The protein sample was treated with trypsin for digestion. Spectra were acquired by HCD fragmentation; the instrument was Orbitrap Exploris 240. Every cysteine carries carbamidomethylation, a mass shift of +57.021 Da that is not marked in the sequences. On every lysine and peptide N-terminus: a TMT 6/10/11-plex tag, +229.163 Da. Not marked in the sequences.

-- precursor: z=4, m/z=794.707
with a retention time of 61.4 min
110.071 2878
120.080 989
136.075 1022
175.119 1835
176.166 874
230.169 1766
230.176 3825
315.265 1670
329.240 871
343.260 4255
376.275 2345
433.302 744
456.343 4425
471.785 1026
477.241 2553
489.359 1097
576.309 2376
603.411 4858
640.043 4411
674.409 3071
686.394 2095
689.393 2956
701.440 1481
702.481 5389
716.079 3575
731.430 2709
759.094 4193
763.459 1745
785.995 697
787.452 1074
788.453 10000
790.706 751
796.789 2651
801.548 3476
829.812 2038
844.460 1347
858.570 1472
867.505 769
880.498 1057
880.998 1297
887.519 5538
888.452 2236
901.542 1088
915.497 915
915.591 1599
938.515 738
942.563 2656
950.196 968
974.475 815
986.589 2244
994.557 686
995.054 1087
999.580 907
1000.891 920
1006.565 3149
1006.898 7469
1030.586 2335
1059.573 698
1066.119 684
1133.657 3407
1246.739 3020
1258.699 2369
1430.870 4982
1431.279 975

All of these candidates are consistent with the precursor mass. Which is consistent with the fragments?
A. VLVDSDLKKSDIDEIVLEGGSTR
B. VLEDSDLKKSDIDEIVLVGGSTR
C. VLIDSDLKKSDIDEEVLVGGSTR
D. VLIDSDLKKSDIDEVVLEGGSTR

Pick B, VLEDSDLKKSDIDEIVLVGGSTR.

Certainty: 0.99
Annotation:
y1: 175.119
cleaved tag: 230.169
b1: 329.240
y5: 477.241
y6: 576.309
b11^3+: 640.043
b4: 686.394
y7: 689.393
b13^3+: 716.079
b14^3+: 759.094
y17^3+: 763.459
b15^3+: 796.789
b16^3+: 829.812
b17^3+: 867.505
b6: 888.452
y9: 901.542
y10: 1030.586
y12: 1258.699